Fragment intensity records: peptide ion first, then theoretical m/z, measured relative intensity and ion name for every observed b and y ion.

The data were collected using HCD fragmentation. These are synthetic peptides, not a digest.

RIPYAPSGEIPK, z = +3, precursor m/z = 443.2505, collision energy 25
mz 147.113 intensity 1 "y1", mz 184.126 intensity 5 "b3²⁺", mz 244.166 intensity 10 "y2", mz 265.658 intensity 1 "b4²⁺",
mz 270.192 intensity 8 "b2", mz 301.176 intensity 3 "b5²⁺", mz 349.703 intensity 1 "b6²⁺", mz 357.250 intensity 2 "y3",
mz 364.203 intensity 100 "y7²⁺", mz 367.245 intensity 2 "b3", mz 393.219 intensity 1 "b7²⁺", mz 399.721 intensity 3 "y8²⁺",
mz 486.292 intensity 1 "y4", mz 530.309 intensity 63 "b4", mz 543.314 intensity 8 "y5", mz 601.346 intensity 66 "b5",
mz 630.346 intensity 19 "y6", mz 727.398 intensity 45 "y7", mz 798.436 intensity 2 "y8", mz 971.495 intensity 1 "b9"

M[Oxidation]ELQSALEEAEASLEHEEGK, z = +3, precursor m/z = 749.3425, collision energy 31
mz 147.113 intensity 14 "y1", mz 204.134 intensity 40 "y2", mz 277.085 intensity 100 "b2", mz 333.177 intensity 18 "y3",
mz 390.169 intensity 96 "b3", mz 421.206 intensity 4 "y7²⁺", mz 462.219 intensity 23 "y4", mz 464.722 intensity 10 "y8²⁺",
mz 500.241 intensity 16 "y9²⁺", mz 518.228 intensity 15 "b4", mz 564.762 intensity 9 "y10²⁺", mz 599.278 intensity 54 "y5",
mz 600.281 intensity 28 "y11²⁺", mz 605.260 intensity 8 "b5", mz 664.802 intensity 12 "y12²⁺", mz 676.297 intensity 22 "b6",
mz 728.321 intensity 42 "y6", mz 729.323 intensity 32 "y13²⁺", mz 785.865 intensity 20 "y14²⁺", mz 789.381 intensity 16 "b7",
mz 821.384 intensity 16 "y15²⁺", mz 841.405 intensity 29 "y7", mz 864.900 intensity 42 "y16²⁺", mz 918.424 intensity 14 "b8",
mz 928.437 intensity 69 "y8", mz 928.929 intensity 19 "y17²⁺", mz 985.471 intensity 19 "y18²⁺", mz 999.474 intensity 72 "y9",
mz 1047.466 intensity 7 "b9", mz 1049.992 intensity 4 "y19²⁺", mz 1118.503 intensity 4 "b10", mz 1128.517 intensity 45 "y10",
mz 1199.554 intensity 45 "y11", mz 1328.596 intensity 25 "y12", mz 1457.639 intensity 25 "y13", mz 1570.723 intensity 10 "y14",
mz 1641.760 intensity 3 "y15"

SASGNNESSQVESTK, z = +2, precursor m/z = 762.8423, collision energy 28
mz 159.076 intensity 19 "b2", mz 246.108 intensity 13 "b3", mz 248.160 intensity 18 "y2", mz 335.193 intensity 44 "y3",
mz 417.173 intensity 12 "b5", mz 464.235 intensity 58 "y4", mz 563.304 intensity 26 "y5", mz 611.781 intensity 14 "y11²⁺",
mz 640.292 intensity 14 "y12²⁺", mz 660.258 intensity 15 "b7", mz 683.808 intensity 32 "y13²⁺", mz 778.394 intensity 37 "y7",
mz 865.426 intensity 100 "y8", mz 994.469 intensity 36 "y9", mz 1108.512 intensity 38 "y10"

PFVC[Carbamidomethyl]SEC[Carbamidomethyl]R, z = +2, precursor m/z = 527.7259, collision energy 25
mz 175.119 intensity 2 "y1", mz 245.128 intensity 59 "b2", mz 335.150 intensity 10 "y2", mz 344.197 intensity 20 "b3",
mz 356.131 intensity 2 "y5²⁺", mz 405.665 intensity 3 "y6²⁺", mz 464.192 intensity 2 "y3", mz 479.199 intensity 6 "y7²⁺",
mz 504.228 intensity 5 "b4", mz 551.224 intensity 19 "y4", mz 591.260 intensity 1 "b5", mz 711.255 intensity 63 "y5",
mz 720.302 intensity 4 "b6", mz 810.323 intensity 100 "y6", mz 957.392 intensity 40 "y7"